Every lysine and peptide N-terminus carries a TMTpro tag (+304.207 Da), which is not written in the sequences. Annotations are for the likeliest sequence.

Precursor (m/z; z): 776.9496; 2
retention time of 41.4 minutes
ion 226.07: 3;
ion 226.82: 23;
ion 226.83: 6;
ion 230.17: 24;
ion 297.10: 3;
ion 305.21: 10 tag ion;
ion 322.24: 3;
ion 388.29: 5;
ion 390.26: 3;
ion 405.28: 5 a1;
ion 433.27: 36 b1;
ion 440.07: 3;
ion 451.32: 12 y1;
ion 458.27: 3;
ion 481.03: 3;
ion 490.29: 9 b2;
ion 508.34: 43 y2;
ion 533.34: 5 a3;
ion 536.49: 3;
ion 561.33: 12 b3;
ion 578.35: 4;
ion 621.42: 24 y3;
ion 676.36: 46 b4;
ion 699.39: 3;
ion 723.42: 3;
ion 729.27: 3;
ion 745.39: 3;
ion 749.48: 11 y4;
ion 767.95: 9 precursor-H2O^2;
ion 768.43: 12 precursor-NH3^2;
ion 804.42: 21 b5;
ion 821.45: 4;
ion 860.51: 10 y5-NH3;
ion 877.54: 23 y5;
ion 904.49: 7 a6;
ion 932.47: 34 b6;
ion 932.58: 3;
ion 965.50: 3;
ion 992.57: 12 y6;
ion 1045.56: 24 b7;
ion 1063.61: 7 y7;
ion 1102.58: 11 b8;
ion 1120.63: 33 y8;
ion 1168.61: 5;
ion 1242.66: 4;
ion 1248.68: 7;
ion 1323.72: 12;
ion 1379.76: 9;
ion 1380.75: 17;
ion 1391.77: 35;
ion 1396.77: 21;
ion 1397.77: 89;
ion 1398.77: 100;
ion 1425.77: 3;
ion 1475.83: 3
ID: QGADQQLGK [firm, 99%]
PTMs: only the fixed ones | Theoretical neutral mass: 1551.8866 Da | Precursor error: -1.3 ppm | Explained intensity: 50% | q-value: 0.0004 | Observed mass: 1551.885 Da | Residues the ladder does not order: none

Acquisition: The proteins underwent trypsin digestion. Run on Orbitrap Fusion Lumos.